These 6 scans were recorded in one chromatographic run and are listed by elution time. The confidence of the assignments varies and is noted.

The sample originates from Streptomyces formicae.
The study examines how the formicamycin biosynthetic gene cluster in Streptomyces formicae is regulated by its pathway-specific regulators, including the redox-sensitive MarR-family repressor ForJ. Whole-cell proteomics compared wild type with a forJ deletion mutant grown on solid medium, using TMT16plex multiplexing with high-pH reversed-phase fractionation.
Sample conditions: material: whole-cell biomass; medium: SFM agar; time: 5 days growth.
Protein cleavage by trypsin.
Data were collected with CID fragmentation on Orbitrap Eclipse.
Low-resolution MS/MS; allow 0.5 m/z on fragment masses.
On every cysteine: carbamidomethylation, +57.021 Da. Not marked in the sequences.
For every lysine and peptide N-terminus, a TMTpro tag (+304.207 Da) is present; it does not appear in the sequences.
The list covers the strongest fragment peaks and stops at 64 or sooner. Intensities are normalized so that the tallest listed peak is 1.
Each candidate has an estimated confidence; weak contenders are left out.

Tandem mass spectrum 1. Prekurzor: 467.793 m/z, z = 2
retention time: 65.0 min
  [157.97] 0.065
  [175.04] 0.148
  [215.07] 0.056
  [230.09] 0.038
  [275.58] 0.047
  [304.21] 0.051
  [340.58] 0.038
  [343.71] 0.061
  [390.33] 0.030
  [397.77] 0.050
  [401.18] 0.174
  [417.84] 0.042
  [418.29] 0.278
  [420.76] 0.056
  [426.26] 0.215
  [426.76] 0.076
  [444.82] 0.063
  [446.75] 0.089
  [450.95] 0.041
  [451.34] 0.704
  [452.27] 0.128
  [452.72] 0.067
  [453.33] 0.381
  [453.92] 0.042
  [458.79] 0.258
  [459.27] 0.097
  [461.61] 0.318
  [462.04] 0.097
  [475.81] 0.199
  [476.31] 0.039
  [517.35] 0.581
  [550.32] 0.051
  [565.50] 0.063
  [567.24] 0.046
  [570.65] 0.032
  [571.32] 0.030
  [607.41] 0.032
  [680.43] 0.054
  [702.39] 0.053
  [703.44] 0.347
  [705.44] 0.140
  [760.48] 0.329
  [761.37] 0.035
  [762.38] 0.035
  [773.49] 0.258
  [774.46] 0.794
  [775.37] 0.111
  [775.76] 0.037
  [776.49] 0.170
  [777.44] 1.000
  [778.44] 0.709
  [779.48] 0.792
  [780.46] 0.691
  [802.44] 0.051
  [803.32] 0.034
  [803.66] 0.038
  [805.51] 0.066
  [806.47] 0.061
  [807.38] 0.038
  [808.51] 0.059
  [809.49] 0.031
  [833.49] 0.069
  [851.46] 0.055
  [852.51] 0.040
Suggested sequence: not identified

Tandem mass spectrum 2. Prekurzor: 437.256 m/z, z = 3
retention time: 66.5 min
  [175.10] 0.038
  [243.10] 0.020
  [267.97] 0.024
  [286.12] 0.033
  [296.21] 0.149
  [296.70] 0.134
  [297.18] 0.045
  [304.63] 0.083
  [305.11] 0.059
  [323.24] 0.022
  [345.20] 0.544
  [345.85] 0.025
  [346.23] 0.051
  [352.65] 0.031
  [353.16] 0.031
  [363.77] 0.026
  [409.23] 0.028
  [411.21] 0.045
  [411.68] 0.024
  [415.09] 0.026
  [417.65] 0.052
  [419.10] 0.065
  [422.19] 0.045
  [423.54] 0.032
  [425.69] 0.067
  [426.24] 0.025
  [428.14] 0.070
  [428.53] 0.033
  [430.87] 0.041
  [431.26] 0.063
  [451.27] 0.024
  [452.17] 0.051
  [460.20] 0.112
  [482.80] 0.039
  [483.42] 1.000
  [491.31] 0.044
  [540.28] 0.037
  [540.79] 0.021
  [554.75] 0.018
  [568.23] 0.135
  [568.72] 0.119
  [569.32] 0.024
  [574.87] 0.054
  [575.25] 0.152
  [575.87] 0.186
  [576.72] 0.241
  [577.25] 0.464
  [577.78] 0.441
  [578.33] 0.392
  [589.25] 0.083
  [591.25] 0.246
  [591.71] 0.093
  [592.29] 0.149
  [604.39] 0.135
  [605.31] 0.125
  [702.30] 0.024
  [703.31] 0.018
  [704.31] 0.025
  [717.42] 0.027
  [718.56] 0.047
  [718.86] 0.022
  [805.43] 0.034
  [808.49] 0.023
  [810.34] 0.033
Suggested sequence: FRIEDLGR (confidence 95%)
Formula: C52[13C]7H97N15[15N]2O16
Intensity explained: 35%
Bonds covered: 6 of 7
Matched peaks: 175.10 is y1, 345.20 is y3, 460.20 is y4, 589.25 is y5, 702.30 is y6, 452.17 is b1, 304.63 is b2++, 483.42 is b5++, 568.23 is b7++, 591.25 is b2-NH3

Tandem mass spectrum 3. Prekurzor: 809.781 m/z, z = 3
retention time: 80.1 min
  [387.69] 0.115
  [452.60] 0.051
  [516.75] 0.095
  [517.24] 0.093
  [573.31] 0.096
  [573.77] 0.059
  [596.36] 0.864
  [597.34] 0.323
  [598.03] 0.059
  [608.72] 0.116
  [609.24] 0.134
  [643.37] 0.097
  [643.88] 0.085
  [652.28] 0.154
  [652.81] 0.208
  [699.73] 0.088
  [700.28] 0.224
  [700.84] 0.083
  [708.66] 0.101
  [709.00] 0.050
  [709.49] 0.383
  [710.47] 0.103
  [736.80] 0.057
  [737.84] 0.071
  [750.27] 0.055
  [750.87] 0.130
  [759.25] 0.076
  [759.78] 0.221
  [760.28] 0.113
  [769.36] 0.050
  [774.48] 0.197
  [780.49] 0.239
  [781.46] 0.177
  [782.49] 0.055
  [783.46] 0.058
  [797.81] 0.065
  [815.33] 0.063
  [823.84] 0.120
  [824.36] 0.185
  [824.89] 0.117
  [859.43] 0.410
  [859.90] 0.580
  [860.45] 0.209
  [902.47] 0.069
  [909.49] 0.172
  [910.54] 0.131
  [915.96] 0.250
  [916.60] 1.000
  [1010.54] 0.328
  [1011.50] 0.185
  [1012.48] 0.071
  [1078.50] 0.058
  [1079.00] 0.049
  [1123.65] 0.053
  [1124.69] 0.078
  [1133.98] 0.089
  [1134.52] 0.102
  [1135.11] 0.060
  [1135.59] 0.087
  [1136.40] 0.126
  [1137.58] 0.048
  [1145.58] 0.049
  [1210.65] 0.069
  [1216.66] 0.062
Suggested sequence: unassigned

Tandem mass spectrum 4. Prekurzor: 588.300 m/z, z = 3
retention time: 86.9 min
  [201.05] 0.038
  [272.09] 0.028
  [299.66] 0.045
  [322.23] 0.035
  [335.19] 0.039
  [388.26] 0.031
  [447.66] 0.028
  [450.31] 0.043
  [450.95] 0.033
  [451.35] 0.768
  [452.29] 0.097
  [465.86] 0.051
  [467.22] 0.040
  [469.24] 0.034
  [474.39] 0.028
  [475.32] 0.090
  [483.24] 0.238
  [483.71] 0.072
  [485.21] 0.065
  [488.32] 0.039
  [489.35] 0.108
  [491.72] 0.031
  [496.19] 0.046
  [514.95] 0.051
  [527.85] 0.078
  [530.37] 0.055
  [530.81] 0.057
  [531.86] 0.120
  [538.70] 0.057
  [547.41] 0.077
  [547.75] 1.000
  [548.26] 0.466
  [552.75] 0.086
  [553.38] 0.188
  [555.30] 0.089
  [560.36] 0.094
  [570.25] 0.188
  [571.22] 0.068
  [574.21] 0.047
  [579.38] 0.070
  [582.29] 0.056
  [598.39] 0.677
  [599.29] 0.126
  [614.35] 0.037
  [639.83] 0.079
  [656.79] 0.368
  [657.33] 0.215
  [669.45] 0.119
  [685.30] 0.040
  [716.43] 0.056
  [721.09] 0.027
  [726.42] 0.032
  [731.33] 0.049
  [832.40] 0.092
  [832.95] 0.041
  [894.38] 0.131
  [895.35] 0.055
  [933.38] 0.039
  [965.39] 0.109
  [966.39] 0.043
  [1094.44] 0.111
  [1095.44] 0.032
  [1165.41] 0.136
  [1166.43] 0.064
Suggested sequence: no reliable match

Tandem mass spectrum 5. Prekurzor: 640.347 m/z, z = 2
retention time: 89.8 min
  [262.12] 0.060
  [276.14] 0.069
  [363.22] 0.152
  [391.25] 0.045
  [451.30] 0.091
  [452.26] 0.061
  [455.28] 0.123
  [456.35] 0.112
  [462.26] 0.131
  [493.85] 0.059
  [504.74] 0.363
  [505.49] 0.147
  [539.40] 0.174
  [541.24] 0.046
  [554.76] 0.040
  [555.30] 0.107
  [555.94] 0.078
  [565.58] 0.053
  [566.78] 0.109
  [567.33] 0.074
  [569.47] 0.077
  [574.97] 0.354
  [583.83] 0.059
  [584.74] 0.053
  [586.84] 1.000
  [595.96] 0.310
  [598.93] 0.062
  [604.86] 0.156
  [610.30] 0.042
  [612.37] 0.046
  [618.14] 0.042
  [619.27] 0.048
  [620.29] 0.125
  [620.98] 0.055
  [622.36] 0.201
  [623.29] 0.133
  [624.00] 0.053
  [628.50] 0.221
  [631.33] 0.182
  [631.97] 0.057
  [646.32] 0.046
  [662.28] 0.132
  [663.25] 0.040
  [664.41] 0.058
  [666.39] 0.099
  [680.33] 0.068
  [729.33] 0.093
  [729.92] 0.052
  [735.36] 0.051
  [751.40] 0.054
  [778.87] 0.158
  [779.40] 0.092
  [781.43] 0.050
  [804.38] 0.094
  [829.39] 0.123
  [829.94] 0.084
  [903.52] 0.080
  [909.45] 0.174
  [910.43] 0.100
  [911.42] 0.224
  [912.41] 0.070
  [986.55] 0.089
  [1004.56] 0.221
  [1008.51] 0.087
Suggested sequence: no confident match

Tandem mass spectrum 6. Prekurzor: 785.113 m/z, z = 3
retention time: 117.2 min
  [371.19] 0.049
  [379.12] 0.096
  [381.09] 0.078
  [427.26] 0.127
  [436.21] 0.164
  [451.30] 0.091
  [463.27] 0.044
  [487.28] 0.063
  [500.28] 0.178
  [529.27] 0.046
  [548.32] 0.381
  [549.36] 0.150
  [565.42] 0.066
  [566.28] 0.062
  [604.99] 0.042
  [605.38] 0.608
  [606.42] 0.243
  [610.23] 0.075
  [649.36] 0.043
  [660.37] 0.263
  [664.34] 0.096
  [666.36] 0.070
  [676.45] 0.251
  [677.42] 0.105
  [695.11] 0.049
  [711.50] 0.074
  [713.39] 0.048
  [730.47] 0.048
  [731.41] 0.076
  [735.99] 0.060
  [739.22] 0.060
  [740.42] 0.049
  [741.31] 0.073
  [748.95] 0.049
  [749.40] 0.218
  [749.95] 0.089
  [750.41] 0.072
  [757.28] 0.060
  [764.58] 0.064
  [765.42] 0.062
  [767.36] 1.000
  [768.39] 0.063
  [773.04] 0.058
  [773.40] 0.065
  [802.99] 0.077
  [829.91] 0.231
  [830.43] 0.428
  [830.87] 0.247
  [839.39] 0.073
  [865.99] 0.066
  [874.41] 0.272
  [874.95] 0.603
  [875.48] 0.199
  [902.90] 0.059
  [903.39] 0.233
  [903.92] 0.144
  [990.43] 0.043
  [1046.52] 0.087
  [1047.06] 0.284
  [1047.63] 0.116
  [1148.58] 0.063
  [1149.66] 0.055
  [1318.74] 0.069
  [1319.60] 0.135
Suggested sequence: unidentified